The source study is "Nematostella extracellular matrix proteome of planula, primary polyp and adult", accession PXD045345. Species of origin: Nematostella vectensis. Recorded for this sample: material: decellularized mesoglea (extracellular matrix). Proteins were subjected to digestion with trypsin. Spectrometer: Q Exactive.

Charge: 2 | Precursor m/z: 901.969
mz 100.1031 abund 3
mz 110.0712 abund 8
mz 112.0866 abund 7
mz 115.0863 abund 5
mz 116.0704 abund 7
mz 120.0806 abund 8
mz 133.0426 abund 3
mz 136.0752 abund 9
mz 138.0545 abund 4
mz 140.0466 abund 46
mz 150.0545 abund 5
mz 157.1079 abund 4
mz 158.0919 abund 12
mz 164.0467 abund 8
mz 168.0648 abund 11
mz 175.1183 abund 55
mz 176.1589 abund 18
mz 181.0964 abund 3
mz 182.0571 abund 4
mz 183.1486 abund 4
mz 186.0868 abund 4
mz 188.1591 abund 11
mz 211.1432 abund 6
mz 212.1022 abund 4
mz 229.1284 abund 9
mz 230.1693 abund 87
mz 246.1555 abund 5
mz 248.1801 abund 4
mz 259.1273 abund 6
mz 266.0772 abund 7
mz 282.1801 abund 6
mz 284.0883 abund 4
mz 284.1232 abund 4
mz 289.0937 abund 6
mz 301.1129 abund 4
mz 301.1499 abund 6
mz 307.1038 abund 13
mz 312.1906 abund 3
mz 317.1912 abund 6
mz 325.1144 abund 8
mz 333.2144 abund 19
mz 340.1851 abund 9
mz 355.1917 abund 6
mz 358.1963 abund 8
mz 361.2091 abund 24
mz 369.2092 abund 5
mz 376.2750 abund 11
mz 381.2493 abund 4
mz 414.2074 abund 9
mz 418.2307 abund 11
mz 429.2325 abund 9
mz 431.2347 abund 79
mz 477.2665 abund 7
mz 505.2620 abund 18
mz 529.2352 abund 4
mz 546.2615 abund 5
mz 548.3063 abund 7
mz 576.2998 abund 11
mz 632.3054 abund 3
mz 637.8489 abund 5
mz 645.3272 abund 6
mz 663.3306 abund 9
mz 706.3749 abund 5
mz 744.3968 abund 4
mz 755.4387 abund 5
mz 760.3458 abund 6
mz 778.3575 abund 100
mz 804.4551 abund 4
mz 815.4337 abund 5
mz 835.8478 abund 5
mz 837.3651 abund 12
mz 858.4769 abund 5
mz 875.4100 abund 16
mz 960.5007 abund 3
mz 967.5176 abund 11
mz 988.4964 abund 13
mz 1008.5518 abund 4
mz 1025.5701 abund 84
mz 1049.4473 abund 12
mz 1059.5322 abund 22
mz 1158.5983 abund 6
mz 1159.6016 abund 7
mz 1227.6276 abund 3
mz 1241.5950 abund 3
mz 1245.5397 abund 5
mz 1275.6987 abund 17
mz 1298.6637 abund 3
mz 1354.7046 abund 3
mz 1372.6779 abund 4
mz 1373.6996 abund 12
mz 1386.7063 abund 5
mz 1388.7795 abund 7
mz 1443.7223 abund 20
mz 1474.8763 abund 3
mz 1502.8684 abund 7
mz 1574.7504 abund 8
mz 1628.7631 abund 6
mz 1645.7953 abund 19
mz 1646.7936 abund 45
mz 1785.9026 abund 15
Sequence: [TMT6plex]-MGSASDPLAVVDNAAR
Confidence: 99%
Competing matches: none in contention
Calculated monoisotopic mass: 1801.9195 Da
Explained intensity: 58%
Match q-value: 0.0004
Neutral mass: 1801.923 Da
Order not fixed by the main ion series: none
Annotation: 112.09 immonium R-NH3, 157.11 y_1-H2O, 158.09 y_1-NH3, 175.12 y_1, 183.15 int(PL-CO), 186.09 int(NA), 211.14 int(PL), 229.13 y_2-NH3, 230.17 intact tag, 246.16 y_2, 282.18 int(PLA), 301.11 int(DNA), 317.19 y_3, 333.21 a_1, 361.21 b_1, 381.25 int(PLAV), 414.21 y_4-NH3, 418.23 b_2, 431.23 y_4, 477.27 a_3, 505.26 b_3, 529.24 y_5-NH3, 546.26 y_5, 548.31 a_4, 576.30 b_4, 645.33 y_6, 663.33 b_5, 744.40 y_7, 760.35 b_6-H2O, 778.36 b_6, 815.43 y_8, 875.41 b_7, 960.50 a_8, 988.50 b_8, 1008.55 y_10-NH3, 1025.57 y_10, 1059.53 b_9, 1158.60 b_10, 1159.60 b_10 13C, 1227.63 y_12, 1298.66 y_13